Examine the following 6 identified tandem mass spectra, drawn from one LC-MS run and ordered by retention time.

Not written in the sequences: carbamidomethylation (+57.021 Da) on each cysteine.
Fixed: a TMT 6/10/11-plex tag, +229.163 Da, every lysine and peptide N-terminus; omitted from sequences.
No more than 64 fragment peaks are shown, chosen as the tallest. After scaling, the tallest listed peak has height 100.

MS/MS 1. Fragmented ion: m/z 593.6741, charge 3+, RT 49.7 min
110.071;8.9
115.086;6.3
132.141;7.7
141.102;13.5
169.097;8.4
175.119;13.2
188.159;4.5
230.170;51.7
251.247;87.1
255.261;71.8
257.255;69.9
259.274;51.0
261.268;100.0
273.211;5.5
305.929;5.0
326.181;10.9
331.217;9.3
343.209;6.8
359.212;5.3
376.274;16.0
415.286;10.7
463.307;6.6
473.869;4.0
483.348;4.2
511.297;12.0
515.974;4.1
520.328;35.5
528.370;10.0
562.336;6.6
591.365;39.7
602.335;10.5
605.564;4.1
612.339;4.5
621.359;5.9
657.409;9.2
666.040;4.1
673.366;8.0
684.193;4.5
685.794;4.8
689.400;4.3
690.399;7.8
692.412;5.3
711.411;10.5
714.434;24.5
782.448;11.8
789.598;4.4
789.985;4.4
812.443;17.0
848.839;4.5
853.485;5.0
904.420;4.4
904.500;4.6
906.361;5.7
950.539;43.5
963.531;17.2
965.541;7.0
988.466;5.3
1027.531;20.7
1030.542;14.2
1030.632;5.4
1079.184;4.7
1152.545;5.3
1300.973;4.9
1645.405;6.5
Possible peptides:
1. ETAAARPAAVTPAPAR, probability 99%
Monoisotopic mass: 1778.0002 Da; Matched intensity: 22%; Bond coverage: 11 of 15; Precursor neutral mass: 1778.000 Da; Residues whose order the peaks leave open: T2-A4, P12-A13, P14-A15
Peak assignments:
m/z 175.119: y1
m/z 343.209: y3
m/z 511.297: y5
m/z 612.339: y6
m/z 711.411: y7
m/z 782.448: y8
m/z 853.485: y9
m/z 950.539: y10
m/z 359.212: b1
m/z 602.335: b4
m/z 673.366: b5
m/z 326.181: y3-NH3
m/z 812.443: b6-NH3
m/z 331.217: a1
m/z 230.170: intact tag

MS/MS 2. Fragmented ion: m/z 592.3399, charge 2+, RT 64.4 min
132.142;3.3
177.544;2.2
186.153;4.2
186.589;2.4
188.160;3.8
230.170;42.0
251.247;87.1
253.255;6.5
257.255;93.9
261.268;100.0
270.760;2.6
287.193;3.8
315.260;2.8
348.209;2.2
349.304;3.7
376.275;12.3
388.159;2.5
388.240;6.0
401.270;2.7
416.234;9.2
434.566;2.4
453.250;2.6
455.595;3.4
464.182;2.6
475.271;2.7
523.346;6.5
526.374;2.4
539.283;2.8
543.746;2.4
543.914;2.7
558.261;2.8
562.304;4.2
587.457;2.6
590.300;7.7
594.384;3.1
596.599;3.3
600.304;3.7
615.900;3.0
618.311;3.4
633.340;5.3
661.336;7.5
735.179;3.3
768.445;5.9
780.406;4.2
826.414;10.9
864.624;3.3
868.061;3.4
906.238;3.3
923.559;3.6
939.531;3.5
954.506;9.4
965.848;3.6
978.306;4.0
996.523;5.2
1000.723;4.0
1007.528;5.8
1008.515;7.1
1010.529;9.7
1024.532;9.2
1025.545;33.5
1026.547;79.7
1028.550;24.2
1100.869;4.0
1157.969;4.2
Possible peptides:
1. GESSAFK, probability 90%
Monoisotopic mass: 1182.6650 Da; Matched intensity: 16%; Bond coverage: 5 of 6; Precursor neutral mass: 1182.665 Da; Residues whose order the peaks leave open: none
Peak assignments:
m/z 376.275: y1
m/z 523.346: y2
m/z 594.384: y3
m/z 768.445: y5
m/z 287.193: b1
m/z 416.234: b2
m/z 590.300: b4
m/z 661.336: b5
m/z 388.240: a2
m/z 475.271: a3
m/z 562.304: a4
m/z 633.340: a5
m/z 230.170: intact tag

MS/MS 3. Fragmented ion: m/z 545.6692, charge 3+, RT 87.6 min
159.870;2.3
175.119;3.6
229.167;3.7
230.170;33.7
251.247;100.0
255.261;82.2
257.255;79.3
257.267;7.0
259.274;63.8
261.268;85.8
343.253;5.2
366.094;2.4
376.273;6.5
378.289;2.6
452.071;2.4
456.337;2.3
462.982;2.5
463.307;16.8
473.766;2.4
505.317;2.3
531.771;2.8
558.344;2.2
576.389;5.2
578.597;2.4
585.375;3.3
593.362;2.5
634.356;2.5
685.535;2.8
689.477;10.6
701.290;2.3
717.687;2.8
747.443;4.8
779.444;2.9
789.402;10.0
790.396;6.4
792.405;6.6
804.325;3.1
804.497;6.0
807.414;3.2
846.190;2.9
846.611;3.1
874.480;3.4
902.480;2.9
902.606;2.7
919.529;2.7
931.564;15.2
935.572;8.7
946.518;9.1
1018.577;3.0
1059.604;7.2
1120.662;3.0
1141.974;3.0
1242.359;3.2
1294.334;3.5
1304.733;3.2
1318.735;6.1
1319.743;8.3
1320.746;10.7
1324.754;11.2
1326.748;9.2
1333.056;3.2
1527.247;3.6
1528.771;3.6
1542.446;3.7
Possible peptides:
1. EKDDLISK, probability 90%
Monoisotopic mass: 1633.9859 Da; Matched intensity: 14%; Bond coverage: 6 of 7; Precursor neutral mass: 1633.986 Da; Residues whose order the peaks leave open: E1-K2
Peak assignments:
m/z 376.273: y1
m/z 463.307: y2
m/z 576.389: y3
m/z 689.477: y4
m/z 804.497: y5
m/z 919.529: y6
m/z 946.518: b4
m/z 473.766: b4²⁺
m/z 1059.604: b5
m/z 230.170: intact tag

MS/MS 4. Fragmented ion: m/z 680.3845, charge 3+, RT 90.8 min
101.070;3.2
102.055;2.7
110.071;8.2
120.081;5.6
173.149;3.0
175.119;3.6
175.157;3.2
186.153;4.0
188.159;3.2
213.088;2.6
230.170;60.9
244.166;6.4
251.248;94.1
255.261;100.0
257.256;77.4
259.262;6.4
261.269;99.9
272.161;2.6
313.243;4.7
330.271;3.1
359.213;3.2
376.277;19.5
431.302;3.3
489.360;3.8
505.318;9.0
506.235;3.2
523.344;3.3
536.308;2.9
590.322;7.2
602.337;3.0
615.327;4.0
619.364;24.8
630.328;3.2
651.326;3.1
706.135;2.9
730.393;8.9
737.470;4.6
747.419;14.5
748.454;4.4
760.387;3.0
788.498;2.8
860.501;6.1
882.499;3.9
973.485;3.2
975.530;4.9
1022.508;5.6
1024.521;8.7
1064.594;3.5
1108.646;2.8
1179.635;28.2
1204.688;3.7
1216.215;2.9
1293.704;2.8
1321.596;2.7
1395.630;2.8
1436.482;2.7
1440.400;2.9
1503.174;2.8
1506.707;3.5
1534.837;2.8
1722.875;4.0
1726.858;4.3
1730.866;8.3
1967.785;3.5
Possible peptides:
1. KSNFEDLQNEK, probability 99%
Monoisotopic mass: 2038.1304 Da; Matched intensity: 28%; Bond coverage: 7 of 10; Precursor neutral mass: 2038.132 Da; Residues whose order the peaks leave open: K1-N3, F4-E5
Peak assignments:
m/z 376.277: y1
m/z 505.318: y2
m/z 619.364: y3
m/z 747.419: y4
m/z 860.501: y5
m/z 975.530: y6
m/z 788.498: b3
m/z 1064.594: b5
m/z 1179.635: b6
m/z 590.322: b6²⁺
m/z 1534.837: b9
m/z 602.337: y3-NH3
m/z 730.393: y4-NH3
m/z 101.070: imm(Q)
m/z 102.055: imm(E)
m/z 120.081: imm(F)
m/z 230.170: intact tag

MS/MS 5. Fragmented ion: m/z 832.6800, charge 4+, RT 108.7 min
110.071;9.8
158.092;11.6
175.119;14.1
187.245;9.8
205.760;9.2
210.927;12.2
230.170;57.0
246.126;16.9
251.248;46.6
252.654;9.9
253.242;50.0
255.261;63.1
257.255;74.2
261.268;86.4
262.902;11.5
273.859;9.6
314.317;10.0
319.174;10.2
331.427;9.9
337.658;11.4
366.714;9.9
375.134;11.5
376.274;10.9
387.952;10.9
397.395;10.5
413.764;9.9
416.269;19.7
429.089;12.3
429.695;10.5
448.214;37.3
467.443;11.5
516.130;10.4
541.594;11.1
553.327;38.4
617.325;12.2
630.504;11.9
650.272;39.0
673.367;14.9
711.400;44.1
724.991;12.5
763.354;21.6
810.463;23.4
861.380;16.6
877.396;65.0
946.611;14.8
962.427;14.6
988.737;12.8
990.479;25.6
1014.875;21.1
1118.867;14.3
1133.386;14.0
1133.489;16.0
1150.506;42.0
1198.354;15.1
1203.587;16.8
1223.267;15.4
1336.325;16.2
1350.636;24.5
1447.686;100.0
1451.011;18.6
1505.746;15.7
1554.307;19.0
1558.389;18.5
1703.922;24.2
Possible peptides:
1. VSHSAVVNGQADKEPSLCINLSDEGSR, probability 99%
Monoisotopic mass: 3326.6931 Da; Matched intensity: 42%; Bond coverage: 14 of 26; Precursor neutral mass: 3326.691 Da; Residues whose order the peaks leave open: V1-S2, S4-A5, V7-E14, S16-L17, S22-D23, G25-S26
Peak assignments:
m/z 175.119: y1
m/z 319.174: y3
m/z 448.214: y4
m/z 650.272: y6
m/z 763.354: y7
m/z 877.396: y8
m/z 990.479: y9
m/z 1150.506: y10
m/z 1350.636: y12
m/z 1447.686: y13
m/z 416.269: b2
m/z 553.327: b3
m/z 711.400: b5
m/z 810.463: b6
m/z 158.092: y1-NH3
m/z 1133.489: y10-NH3
m/z 673.367: internal-ADKE
m/z 110.071: imm(H)
m/z 230.170: intact tag

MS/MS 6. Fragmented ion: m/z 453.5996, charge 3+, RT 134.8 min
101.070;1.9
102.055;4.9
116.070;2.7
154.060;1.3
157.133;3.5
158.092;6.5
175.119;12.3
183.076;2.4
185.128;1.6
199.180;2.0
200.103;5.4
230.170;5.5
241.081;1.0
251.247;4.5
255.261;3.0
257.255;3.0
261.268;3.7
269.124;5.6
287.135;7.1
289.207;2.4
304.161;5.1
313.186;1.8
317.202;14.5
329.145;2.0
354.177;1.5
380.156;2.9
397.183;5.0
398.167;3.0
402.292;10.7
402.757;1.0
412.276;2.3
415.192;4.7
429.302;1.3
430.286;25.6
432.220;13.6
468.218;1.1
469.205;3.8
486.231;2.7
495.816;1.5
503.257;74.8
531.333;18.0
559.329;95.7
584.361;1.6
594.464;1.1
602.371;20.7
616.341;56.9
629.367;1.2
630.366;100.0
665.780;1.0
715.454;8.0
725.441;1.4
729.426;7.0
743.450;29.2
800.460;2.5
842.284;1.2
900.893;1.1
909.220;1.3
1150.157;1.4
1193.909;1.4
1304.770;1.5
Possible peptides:
1. SLEALIAQER, probability 99%
Monoisotopic mass: 1357.7768 Da; Matched intensity: 90%; Bond coverage: 9 of 9; Precursor neutral mass: 1357.777 Da; Residues whose order the peaks leave open: none
Peak assignments:
m/z 175.119: y1
m/z 304.161: y2
m/z 432.220: y3
m/z 503.257: y4
m/z 616.341: y5
m/z 729.426: y6
m/z 800.460: y7
m/z 317.202: b1
m/z 430.286: b2
m/z 559.329: b3
m/z 630.366: b4
m/z 743.450: b5
m/z 158.092: y1-NH3
m/z 287.135: y2-NH3
m/z 415.192: y3-NH3
m/z 486.231: y4-NH3
m/z 412.276: b2-H2O
m/z 725.441: b5-H2O
m/z 289.207: a1
m/z 402.292: a2
m/z 531.333: a3
m/z 602.371: a4
m/z 715.454: a5
m/z 157.133: internal-AL-CO
m/z 185.128: internal-AL
m/z 200.103: internal-AQ
m/z 313.186: internal-IAQ
m/z 329.145: internal-AQE
m/z 101.070: imm(Q)
m/z 102.055: imm(E)
m/z 230.170: intact tag

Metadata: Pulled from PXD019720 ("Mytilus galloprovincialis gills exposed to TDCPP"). Organism(s): Mytilus galloprovincialis. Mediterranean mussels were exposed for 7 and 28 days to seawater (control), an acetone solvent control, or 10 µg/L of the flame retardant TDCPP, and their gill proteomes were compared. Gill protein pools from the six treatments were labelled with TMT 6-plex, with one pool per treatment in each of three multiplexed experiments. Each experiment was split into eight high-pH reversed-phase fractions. The sample: run type: fraction series; material: gills; mixed conditions: control, solvent control (acetone) and TDCPP 10 µg/L at 7 and 28 days; extract: high pH reversed-phase peptide fraction; fraction: fraction 4. The protease used was trypsin. The mass spectrometer was LTQ Orbitrap Elite.